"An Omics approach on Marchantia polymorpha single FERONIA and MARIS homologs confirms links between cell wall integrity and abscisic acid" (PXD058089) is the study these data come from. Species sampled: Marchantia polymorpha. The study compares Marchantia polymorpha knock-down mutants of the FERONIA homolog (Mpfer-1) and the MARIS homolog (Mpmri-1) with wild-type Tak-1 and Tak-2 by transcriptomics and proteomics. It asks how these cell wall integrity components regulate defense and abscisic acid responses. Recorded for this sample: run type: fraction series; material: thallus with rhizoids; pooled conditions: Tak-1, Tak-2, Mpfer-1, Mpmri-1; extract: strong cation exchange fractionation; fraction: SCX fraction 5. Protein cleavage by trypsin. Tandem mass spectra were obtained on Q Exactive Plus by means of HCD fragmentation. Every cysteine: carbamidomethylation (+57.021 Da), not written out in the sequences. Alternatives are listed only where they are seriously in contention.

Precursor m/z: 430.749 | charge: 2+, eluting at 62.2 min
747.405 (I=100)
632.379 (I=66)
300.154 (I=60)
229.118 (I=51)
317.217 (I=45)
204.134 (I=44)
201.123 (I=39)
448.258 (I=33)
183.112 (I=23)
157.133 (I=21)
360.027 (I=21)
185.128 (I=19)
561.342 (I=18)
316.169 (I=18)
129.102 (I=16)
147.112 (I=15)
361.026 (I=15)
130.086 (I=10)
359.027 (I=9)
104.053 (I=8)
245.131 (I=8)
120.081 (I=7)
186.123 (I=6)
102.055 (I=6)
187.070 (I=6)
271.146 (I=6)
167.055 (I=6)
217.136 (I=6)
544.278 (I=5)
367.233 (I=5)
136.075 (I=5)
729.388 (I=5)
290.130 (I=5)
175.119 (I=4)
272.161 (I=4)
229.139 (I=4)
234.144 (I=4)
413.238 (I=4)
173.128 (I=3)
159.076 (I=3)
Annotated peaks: y1 = 147.112, y2 = 204.134, y3 = 317.217, y4 = 448.258, y5 = 561.342, y6 = 632.379, y7 = 747.405, b2 = 229.118, b3 = 300.154, b4 = 413.238, b5 = 544.278, y1-H2O = 129.102, y1-NH3 = 130.086, y2-H2O = 186.123, y7-H2O = 729.388, a2 = 201.123, a3 = 272.161, int. AL-CO = 157.133, int. DA-CO = 159.076, int. AL = 185.128, int. DA = 187.070, int. LM-CO = 217.136, int. LM = 245.131, int. ALM = 316.169, immonium M = 104.053
Possible peptides:
  IDALMLGK [99%]
Molecular formula: C38H69N9O11S
Matched intensity: 83%
Backbone bonds with an ion: 7 of 7
Order not fixed by the main ion series: none